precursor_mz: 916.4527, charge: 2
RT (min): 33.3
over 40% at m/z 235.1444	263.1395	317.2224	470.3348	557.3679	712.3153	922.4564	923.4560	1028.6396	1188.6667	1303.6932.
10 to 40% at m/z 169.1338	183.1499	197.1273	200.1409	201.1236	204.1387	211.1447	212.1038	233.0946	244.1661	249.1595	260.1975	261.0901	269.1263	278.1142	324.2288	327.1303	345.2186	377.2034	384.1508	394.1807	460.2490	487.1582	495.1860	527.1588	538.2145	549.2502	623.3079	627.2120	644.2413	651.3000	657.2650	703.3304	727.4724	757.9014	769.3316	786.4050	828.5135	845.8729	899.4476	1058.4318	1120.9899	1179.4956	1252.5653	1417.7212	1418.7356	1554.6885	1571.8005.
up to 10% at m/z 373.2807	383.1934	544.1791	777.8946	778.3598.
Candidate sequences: {"MEGPNDC(+57.02)ISTGISPLLK": "confident"}
Precursor error: +2.9 ppm; Cleavages seen: 12 of 16; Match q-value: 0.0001; Order not fixed by the main ion series: M1-E2, I8-S9, G11-I12, L16-K17
What each peak is:
  260.1975 y2
  373.2807 y3
  470.3348 y4
  557.3679 y5
  727.4724 y7
  828.5135 y8
  1028.6396 y10
  1188.6667 y11
  1303.6932 y12
  1417.7212 y13
  757.9014 y14^2+
  1571.8005 y15
  786.4050 y15^2+
  261.0901 b2
  644.2413 b6
  777.8946 y15-NH3^2+
  627.2120 b6-NH3
  1554.6885 b15-H2O
  233.0946 a2
  183.1499 internal-PL-CO
  201.1236 internal-IS
  211.1447 internal-PL
  212.1038 internal-PN
  269.1263 internal-GPN
  324.2288 internal-PLL
  327.1303 internal-PND
  384.1508 internal-GPND
  487.1582 internal-PNDC(+57.02)
  1418.7356 y13 isotope

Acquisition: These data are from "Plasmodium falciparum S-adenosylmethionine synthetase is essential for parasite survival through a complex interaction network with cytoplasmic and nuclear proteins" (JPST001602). Sample conditions: organism: Plasmodium falciparum; strain: NF54; extract: streptavidin pull-down of biotinylated proteins; method: nanoLC-MS/MS Orbitrap Exploris 480 DDA positive mode. The digesting enzyme was trypsin. For these spectra the fragmentation method was HCD.